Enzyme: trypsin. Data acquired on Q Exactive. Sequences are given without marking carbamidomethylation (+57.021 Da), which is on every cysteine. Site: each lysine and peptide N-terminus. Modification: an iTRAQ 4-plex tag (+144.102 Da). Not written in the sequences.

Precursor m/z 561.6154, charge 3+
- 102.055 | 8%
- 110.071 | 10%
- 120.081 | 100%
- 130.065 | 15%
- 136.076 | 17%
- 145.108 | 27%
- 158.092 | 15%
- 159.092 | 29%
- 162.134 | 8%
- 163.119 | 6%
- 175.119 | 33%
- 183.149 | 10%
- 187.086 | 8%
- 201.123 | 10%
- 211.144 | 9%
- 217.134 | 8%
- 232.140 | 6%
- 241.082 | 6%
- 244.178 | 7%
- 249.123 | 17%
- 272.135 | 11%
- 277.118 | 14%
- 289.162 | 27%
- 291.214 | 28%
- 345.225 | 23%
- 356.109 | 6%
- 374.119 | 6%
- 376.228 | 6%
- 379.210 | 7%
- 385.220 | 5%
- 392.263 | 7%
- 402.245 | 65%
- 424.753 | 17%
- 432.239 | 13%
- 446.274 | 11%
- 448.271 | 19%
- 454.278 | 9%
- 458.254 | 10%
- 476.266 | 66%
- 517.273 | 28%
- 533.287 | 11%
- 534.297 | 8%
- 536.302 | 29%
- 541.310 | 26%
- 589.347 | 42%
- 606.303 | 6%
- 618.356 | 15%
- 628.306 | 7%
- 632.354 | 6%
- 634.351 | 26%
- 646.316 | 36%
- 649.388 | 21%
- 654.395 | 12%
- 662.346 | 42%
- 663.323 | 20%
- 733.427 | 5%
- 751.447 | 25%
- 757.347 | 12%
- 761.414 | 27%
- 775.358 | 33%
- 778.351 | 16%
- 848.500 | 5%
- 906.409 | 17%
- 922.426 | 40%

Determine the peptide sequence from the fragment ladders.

Converting the precursor at m/z 561.6154 (3+) to neutral mass gives 1681.824 Da.

Series: y; read from: C-terminus; start: water plus a proton (19.018):
y1 175.119: +156.101 = R
y2 232.140: +57.021 = G
y3 289.162: +57.022 = G
y4 402.245: +113.083 = L/I
y5 517.273: +115.028 = D
y6 646.316: +129.043 = E
y7 775.358: +129.042 = E
y8 922.426: +147.068 = F
From the end of the y ladder to the whole peptide (MH+): 760.41 = a gap, left open

b ladder from the N-terminus, baseline proton = 1.007:
b1 244.178: +243.171 = V with the terminal +144.10
b2 345.225: +101.047 = T
b3 476.266: +131.041 = M
b4 662.346: +186.080 = W
b5 761.414: +99.068 = V

The match is the peptide VTMWVFEEDIGGR. Its calculated mass is 1681.826 Da. Telling L from I takes more than these masses.

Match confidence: 99%
Peaks accounted for: imm. F (120.081), b3 (476.266), y4 (402.245), b4 (662.346), y8 (922.426), y6 (646.316), y1 (175.119), y7 (775.358), imm. W (159.092), y5 (517.273), y3 (289.162), b5 (761.414), intact tag (145.108), a4 (634.351), b2 (345.225), a3 (448.271), int. FE-28 (249.123), y1-17 (158.092), int. FE (277.118), y7-18 (757.347), y3-17 (272.135), b3-18 (458.254), imm. E (102.055), y6-18 (628.306), b1 (244.178), y2 (232.140), int. EED-18 (356.109), int. EED (374.119), y4-17 (385.220)